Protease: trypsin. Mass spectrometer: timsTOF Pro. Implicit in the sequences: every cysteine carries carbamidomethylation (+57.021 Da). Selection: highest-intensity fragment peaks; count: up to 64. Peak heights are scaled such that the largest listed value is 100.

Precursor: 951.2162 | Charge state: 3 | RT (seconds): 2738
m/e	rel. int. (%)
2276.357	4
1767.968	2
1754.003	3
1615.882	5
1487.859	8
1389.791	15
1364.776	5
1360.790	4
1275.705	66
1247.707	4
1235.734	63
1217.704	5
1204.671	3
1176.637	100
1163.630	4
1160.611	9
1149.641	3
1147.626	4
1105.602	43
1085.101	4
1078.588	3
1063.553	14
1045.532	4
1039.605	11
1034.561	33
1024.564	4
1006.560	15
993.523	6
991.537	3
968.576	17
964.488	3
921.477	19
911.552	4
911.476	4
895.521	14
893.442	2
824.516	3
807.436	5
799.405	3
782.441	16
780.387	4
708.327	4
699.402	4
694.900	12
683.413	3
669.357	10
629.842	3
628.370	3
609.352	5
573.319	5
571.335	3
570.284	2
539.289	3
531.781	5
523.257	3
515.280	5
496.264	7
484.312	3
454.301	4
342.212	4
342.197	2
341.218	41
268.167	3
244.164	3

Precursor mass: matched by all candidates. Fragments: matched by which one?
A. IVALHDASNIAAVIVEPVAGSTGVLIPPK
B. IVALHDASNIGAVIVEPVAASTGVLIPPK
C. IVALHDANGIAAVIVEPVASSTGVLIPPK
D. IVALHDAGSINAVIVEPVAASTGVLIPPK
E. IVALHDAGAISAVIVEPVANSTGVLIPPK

A, which is IVALHDASNIAAVIVEPVAGSTGVLIPPK.

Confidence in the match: confident, 99%
Matched peaks:
y(2) 244.164
int. PVA 268.167
y(3) 341.218
y(4) 454.301
b(13)-NH3(2+) 629.842
b(14)(2+) 694.900
b(8) 807.436
y(8) 824.516
y(9) 911.552
b(9) 921.477
y(10) 968.576
b(10) 1034.561
y(11) 1039.605
b(11) 1105.602
b(12) 1176.637
y(13) 1235.734
b(26)-NH3(2+) 1247.707
b(13) 1275.705
y(14) 1364.776
b(15) 1487.859